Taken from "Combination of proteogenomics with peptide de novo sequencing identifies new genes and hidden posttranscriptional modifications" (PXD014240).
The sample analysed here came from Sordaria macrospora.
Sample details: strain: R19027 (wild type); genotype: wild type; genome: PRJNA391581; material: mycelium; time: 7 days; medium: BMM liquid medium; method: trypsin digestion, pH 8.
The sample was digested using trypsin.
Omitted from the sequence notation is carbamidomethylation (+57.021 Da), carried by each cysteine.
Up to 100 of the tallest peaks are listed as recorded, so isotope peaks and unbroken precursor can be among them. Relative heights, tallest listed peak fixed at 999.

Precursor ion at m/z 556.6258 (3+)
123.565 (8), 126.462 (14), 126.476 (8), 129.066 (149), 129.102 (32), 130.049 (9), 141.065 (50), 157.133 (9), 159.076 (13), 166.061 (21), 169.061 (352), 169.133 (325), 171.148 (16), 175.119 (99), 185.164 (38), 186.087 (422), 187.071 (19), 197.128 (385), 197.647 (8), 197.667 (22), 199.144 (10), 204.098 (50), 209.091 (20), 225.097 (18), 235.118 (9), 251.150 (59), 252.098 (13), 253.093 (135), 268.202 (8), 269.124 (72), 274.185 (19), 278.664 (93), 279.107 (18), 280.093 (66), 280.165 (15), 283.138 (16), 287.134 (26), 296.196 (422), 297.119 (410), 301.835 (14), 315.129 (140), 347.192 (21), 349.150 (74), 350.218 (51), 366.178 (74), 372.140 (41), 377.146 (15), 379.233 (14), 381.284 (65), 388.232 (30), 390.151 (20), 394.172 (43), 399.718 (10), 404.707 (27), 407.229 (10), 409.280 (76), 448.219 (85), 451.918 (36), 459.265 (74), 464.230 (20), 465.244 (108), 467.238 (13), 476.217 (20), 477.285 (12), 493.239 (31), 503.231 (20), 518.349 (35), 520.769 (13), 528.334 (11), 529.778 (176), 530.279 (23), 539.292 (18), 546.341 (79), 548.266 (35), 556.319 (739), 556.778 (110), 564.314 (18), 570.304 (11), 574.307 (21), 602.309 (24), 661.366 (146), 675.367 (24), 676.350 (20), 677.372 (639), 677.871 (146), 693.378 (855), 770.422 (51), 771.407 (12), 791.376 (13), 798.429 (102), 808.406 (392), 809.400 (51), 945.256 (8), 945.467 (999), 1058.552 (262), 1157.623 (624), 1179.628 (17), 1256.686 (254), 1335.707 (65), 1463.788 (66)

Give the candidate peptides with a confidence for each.
- EGQPVVIHDHPANVR | 99%

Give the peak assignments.
y1 at 175.12, y2 at 274.19, y3 at 388.23, y4 at 459.27, y5(2+) at 278.66, y6 at 693.38, y6(2+) at 347.19, y7 at 808.41, y7(2+) at 404.71, y8 at 945.47, y9 at 1058.55, y9(2+) at 529.78, y10 at 1157.62, y11 at 1256.69, y12(2+) at 677.37, y12(3+) at 451.92, b2 at 187.07, b3 at 315.13, y5-NH3 at 539.29, y6-NH3 at 676.35, y7-NH3 at 791.38, y8-H2O(2+) at 464.23, y9-H2O(2+) at 520.77, y10-H2O(2+) at 570.30, y13-H2O at 1463.79, b2-H2O at 169.06, b3-H2O at 297.12, b4-H2O at 394.17, b5-H2O at 493.24, b10-NH3(2+) at 548.27, a2 at 159.08, a3 at 287.13, int. PV-CO at 169.13, int. VV-CO at 171.15, int. GQ at 186.09, int. PV at 197.13, int. VV at 199.14, int. HD-CO at 225.10, int. HP at 235.12, int. IH at 251.15, int. HD at 253.09, int. GQP at 283.14, int. PVV at 296.20, int. VIH at 350.22, int. IHD at 366.18, int. HDH at 390.15, int. PVVI at 409.28, int. VIHD at 465.24, int. PVVIH at 546.34, int. PVVIHD at 661.37, y9(2+) isotope at 530.28, y12(2+) isotope at 677.87